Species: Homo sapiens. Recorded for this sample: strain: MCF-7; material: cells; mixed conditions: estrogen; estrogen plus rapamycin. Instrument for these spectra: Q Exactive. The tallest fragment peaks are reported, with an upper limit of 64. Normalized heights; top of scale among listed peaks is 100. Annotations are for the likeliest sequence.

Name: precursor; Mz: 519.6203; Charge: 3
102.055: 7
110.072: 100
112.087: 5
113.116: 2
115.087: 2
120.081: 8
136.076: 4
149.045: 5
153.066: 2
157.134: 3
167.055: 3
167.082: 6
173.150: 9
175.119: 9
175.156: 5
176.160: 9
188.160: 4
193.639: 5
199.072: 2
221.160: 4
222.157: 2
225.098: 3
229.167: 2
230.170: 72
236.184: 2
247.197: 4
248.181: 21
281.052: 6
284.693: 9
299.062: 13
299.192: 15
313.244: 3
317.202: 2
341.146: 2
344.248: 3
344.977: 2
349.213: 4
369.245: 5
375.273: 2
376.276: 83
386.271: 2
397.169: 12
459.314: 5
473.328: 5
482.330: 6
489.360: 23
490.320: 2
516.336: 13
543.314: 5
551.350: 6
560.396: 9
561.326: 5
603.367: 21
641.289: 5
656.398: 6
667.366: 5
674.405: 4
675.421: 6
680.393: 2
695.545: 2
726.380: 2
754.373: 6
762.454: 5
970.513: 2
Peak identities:
y1 376.276
intact tag 230.170
y2 489.360
b3-H3PO4²⁺ 284.693
imm. E 102.055
y4 675.421
b2-NH3 482.330
imm. R-NH3 112.087
y5 762.454
b1²⁺ 193.639
b4-H3PO4²⁺ 349.213
b1 386.271
b7-H3PO4 970.513
Match: [TMT6plex]-RLS[Phospho]ESADLK[TMT6plex]
Probability correct: 99%
Error: +0.9 ppm; Explained intensity: 38%; Measured neutral mass: 1555.839 Da